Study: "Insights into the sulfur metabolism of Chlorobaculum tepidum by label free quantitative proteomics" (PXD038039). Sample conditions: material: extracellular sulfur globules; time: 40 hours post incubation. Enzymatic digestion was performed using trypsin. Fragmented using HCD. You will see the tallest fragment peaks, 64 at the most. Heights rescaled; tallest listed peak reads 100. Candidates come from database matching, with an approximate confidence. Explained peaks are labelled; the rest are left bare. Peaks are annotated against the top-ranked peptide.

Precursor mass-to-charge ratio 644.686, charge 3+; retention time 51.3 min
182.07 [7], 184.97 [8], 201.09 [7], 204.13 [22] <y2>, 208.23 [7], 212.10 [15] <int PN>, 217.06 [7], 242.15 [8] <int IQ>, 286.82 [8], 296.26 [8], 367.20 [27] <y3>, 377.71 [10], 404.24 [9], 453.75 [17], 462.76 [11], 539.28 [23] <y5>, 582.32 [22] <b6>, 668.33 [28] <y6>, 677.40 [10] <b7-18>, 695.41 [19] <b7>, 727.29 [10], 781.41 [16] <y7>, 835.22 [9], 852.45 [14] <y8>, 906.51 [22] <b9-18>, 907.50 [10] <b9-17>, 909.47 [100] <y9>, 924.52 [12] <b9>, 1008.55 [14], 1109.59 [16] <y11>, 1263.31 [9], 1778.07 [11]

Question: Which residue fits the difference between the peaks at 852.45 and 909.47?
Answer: The interval measures 57.02 and matches glycine (G), residue mass 57.02.

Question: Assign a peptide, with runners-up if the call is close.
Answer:
* IGPNSIIQTVGALETAYGK: 0.99

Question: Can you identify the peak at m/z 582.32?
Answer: The ion b6 gives the peak at m/z 582.32; it corresponds to the first 6 residues (IGPNSI), charge 1+.

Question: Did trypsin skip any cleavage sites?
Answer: Zero.